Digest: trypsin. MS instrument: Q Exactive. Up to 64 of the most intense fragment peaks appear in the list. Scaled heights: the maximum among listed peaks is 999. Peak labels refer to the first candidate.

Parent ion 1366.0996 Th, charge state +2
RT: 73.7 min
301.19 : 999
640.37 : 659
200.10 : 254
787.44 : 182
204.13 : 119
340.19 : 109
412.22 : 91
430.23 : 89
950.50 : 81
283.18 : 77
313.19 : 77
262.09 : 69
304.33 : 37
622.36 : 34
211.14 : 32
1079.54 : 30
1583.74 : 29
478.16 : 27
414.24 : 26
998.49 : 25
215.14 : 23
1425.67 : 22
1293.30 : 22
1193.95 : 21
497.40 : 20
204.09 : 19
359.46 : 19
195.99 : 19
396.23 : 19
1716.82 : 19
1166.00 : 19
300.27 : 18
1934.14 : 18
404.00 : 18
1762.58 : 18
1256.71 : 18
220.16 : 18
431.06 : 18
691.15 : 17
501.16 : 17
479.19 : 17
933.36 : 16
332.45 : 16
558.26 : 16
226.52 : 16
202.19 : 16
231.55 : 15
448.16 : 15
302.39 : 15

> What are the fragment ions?
y2	204.13
y3	301.19
y4	430.23
y6	640.37
y7	787.44
y8	950.50
y9	1079.54
y12	1425.67
y14	1583.74
b2	200.10
b3	313.19
b4	414.24
y3-H2O	283.18
y4-H2O	412.22
y6-H2O	622.36
b4-H2O	396.23
internal PL	211.14
internal IT	215.14
internal TC(+57.02)	262.09
internal PLE	340.19
internal TC(+57.02)TD	478.16

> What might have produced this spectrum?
{"AQITC(+57.02)TDNEDGTC(+57.02)SVEYFPLEPGK": "99%"}

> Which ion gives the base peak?
The identity of the m/z 301.19 peak is y3: the last 3 residues (PGK), charge 1+.

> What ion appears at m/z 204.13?
It is y2 at m/z 204.13: the last 2 residues (GK), charge 1+.